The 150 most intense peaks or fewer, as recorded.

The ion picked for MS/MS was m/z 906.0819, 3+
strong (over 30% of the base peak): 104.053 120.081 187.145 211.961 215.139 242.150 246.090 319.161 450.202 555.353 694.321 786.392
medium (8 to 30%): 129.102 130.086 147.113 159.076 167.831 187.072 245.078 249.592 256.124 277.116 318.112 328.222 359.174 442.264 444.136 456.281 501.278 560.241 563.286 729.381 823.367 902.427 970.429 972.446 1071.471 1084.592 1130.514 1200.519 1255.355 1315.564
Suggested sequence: TLLQVTLEDAMDADETFEMLMGDK
Probability correct: 0.99
Modifications: none; Calculated mass: 2715.2329 Da; Intensity explained: 68%; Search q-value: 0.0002; Taxon: Bacillus subtilis; Observed mass: 2715.224 Da
Matched peaks: 104.053 imm M, 120.081 imm F, 129.102 y1-H2O, 130.086 y1-NH3, 147.113 y1, 159.076 int. DA-CO, 187.072 int. DA, 187.145 a2, 215.139 b2, 242.150 int. LQ, 245.078 int. ED, 277.116 int. FE, 318.112 int. DAM, 319.161 y3, 328.222 b3, 442.264 int. LQVT, 450.202 y4, 456.281 b4, 555.353 b5, 563.286 y5, 694.321 y6, 823.367 y7, 970.429 y8, 1071.471 y9, 1084.592 b10, 1200.519 y10, 1315.564 y11

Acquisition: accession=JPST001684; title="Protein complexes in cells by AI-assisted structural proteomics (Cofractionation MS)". Sample species: Bacillus subtilis subsp. subtilis str. 168. Sample conditions: strain: 168. The peptides result from digestion with trypsin. Acquired on Q Exactive.